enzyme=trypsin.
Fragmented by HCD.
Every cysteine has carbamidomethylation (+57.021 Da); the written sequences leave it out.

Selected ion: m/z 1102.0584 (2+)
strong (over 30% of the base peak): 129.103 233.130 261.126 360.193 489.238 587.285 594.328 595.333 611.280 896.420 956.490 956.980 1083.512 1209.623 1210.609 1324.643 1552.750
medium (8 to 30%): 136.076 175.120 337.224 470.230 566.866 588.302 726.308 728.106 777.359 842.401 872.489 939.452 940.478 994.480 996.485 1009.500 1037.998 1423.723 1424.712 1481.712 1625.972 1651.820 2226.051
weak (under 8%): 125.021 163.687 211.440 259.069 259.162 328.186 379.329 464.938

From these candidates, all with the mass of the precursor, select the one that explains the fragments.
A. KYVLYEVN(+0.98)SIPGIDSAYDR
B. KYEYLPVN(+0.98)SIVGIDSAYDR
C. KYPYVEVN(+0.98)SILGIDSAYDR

KYPYVEVN(+0.98)SILGIDSAYDR, listed as C. Compare the matched b and y ions: 5 for A, 5 for B and 12 for C.

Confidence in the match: 99%
Ions assigned: 175.120 [y1] | 611.280 [y5] | 726.308 [y6] | 896.420 [y8] | 1009.500 [y9] | 1209.623 [y11] | 1324.643 [y12] | 1423.723 [y13] | 1552.750 [y14] | 1651.820 [y15] | 1037.998 [y18(2+)] | 994.480 [b8] | 328.186 [internal VEV] | 360.193 [internal PYV] | 489.238 [internal PYVE] | 588.302 [internal PYVEV] | 136.076 [immonium Y]